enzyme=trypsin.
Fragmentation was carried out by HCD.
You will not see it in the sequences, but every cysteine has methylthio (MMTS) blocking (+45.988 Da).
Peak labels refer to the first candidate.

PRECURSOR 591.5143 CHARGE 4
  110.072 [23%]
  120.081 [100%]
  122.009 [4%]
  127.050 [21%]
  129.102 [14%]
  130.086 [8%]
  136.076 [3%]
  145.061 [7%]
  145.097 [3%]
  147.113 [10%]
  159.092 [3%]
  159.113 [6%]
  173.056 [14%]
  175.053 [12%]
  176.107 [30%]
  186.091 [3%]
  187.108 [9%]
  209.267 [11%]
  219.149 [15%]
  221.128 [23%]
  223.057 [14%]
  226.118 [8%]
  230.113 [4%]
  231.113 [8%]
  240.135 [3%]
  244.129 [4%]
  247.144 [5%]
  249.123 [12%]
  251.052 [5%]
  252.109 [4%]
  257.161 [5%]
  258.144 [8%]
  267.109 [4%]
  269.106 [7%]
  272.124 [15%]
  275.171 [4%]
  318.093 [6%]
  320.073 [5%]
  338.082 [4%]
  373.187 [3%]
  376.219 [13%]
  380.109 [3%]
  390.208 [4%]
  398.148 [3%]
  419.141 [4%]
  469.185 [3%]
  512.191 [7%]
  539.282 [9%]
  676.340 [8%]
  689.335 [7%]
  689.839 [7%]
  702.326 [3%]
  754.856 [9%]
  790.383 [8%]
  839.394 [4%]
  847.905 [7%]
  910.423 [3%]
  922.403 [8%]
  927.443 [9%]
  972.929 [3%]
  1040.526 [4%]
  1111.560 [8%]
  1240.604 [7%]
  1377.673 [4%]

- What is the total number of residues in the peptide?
  20 residues.

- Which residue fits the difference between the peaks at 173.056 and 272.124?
  Between the peaks lies a gap of 99.068, matching valine (V), for which the residue mass is 99.068.

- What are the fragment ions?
  y1 147.11; y2 275.17; y3 376.22; y4 539.28; y5 676.34; y5(3+) 226.12; y6 790.38; y7 927.44; y8 1040.53; y9 1111.56; y10 1240.60; y11 1377.67; y11(2+) 689.34; y12(2+) 754.86; y14(2+) 847.91; y15(2+) 922.40; y16(2+) 972.93; b2 173.06; b3 272.12; y1-H2O 129.10; y1-NH3 130.09; y2-H2O 257.16; y2-NH3 258.14; y7-NH3 910.42; y14-NH3(2+) 839.39; a2 145.06; a3 244.13; SV-CO internal 159.11; SV internal 187.11; VF-CO internal 219.15; FT-CO internal 221.13; TC-CO internal 223.06; TQ internal 230.11; FT-H2O internal 231.11; VF internal 247.14; FT internal 249.12; TC internal 251.05; HN internal 252.11; HE internal 267.11; MH internal 269.11; TCS-H2O internal 320.07; TCS internal 338.08; MHE internal 398.15; MHEA internal 469.19; H immonium 110.07; F immonium 120.08; Y immonium 136.08; y11(2+) iso1 689.84

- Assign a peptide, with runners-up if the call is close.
  GDVFTCSVMHEALHNHYTQK
Confidence in the match: high

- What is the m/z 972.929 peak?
  The ion y16(2+) accounts for m/z 972.929: the last 16 residues (TCSVMHEALHNHYTQK), charge 2+.